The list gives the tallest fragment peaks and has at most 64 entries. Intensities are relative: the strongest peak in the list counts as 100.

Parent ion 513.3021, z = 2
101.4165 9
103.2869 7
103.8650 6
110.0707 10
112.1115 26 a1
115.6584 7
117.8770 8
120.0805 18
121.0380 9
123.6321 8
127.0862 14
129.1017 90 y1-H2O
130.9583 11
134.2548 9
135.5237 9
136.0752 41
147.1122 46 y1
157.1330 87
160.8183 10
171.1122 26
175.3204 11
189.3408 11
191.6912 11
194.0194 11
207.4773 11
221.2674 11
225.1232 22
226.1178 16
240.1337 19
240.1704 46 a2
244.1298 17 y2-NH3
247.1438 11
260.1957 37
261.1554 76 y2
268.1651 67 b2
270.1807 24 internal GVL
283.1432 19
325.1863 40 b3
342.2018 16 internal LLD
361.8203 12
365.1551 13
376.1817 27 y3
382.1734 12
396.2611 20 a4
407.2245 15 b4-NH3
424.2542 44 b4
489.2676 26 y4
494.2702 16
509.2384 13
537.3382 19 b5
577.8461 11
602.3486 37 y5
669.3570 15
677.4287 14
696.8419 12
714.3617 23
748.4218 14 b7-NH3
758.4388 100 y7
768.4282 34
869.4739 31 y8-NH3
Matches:
1) [Delta:H(2)C(2)]-LQGVLLDNK, 0.90
Monoisotopic mass: 1024.5917 Da; Explained intensity: 54%; Cleavages seen: 7 of 8; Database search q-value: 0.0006; Protein match: 4Fe-4S ferredoxin, iron-sulfur binding domain protein (Fjoh_2539, A5FGW2); Precursor neutral mass: 1024.590 Da; Residues the ladder does not order: L1-Q2

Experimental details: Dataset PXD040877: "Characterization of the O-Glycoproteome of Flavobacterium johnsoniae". The sample analysed here came from Flavobacterium johnsoniae UW101. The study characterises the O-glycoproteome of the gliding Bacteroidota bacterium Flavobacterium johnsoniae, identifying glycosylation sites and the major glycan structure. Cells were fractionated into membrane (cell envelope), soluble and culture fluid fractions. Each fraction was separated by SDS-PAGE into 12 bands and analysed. The sample: strain: UW101; extract: SDS-PAGE gel bands, trypsin digest. Cleaved with trypsin. MS used: Orbitrap Fusion Lumos.